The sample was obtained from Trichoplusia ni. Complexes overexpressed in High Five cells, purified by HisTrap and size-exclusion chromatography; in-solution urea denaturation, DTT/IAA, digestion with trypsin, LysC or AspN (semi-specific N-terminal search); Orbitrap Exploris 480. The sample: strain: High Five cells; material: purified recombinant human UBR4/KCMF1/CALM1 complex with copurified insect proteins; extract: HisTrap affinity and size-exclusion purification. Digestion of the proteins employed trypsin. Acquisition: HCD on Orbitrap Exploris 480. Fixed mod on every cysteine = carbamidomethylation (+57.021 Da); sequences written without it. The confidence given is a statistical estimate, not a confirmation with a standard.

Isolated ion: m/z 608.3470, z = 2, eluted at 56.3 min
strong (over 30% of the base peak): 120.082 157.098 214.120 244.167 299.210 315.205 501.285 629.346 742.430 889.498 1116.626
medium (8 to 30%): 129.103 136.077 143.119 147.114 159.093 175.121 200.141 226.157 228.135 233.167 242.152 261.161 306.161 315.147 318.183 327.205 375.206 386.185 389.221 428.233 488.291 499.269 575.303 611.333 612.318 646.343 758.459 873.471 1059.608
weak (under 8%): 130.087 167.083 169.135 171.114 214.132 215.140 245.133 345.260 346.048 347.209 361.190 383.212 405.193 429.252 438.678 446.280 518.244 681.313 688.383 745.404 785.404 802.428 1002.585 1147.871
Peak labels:
y1 147.11
y2 244.17
y3 315.21
y4 501.29
y5 629.35
y6 742.43
y7 889.50
y8 1002.59
y9 1059.61
y10 1116.63
b2 157.10
b3 214.12
b4 327.21
y1-17 130.09
y2-18 226.16
y5-17 612.32
a2 129.10
a4 299.21
int GL-28 143.12
int GL 171.11
int GGL 228.14
int LF-28 233.17
int LQ 242.15
int LF 261.16
int QW 315.15
int GLF 318.18
int GGLF 375.21
int QWA 386.19
int FLQ 389.22
int LQW 428.23
int LQWA 499.27
int FLQW 575.30
F immonium 120.08
W immonium 159.09
Likeliest peptide: VGGLFLQWAPK (99%)
Calculated monoisotopic mass: 1214.6812 Da
Precursor error: -1.4 ppm
Observed mass: 1214.679 Da
Residues the ladder does not order: none